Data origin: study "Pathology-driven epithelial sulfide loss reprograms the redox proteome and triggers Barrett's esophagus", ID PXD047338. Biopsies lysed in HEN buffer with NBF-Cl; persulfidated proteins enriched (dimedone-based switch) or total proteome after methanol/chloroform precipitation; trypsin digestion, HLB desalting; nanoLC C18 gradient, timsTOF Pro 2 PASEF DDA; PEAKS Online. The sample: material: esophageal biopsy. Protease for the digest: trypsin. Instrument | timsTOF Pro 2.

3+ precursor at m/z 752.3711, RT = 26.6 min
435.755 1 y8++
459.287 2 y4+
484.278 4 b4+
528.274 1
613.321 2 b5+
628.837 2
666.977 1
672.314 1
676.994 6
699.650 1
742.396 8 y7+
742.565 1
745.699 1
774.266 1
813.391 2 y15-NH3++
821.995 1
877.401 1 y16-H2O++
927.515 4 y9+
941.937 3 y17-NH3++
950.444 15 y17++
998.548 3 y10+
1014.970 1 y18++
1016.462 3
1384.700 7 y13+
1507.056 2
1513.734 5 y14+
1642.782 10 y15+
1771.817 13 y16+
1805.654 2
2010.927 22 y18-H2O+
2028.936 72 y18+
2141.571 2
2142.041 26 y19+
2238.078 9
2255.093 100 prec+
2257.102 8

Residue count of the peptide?
20 amino acid residues.

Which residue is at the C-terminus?
The residue is lysine (K).

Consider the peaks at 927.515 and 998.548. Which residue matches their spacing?
A difference of 71.033 is observed; it matches alanine (A), residue mass 71.037.

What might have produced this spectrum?
ILEQEEEEEQAGKPGEPSKK
Probability correct: 0.99

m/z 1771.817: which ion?
m/z 1771.817 is assigned as y16+, that is, the last 16 residues (EEEEEQAGKPGEPSKK), charge 1+.

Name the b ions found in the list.
b4 and b5.

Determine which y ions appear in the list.
y4, y7, y8, y9, y10, y13, y14, y15, y16, y17, y18 and y19.

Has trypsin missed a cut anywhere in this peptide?
The enzyme failed to cut after K19, giving a count of 1.